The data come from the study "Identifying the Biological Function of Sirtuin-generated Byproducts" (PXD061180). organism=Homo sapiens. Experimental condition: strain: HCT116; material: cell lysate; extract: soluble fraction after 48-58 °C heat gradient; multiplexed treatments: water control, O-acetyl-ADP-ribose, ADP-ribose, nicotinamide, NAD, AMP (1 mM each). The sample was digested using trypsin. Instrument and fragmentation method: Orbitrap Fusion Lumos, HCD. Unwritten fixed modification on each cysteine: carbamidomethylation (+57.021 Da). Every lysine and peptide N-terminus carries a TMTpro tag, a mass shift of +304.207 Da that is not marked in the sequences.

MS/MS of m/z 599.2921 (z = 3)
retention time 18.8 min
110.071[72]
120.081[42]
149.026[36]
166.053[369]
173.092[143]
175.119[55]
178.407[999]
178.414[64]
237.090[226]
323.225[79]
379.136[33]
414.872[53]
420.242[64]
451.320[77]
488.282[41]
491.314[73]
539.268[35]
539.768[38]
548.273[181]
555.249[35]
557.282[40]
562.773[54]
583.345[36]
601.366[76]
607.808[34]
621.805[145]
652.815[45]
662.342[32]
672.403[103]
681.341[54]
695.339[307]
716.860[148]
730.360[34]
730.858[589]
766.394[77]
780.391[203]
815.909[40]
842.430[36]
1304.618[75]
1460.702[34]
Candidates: {"DGHLDRDEFAVAM(ox)": 0.99}
Mods: oxidation on M13
Elemental formula: C70[13C]7H119N19[15N]2O26S
Monoisotopic mass: 1794.8531 Da
Precursor error: +0.7 ppm
Explained intensity: 51%
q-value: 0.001
Species: Homo sapiens
Measured neutral mass: 1794.854 Da
Peptide ends: one end was not made by the enzyme
Ion assignments:
imm(H) 110.071
imm(F) 120.081
y1+ 166.053
y2-CH4SO+ 173.092
y2+ 237.090
b1+ 420.242
b7-H2O++ 548.273
b7++ 557.282
b8++ 621.805
b9++ 695.339
b10++ 730.858
b11++ 780.391
b12++ 815.909
b5+ 842.430
b10+ 1460.702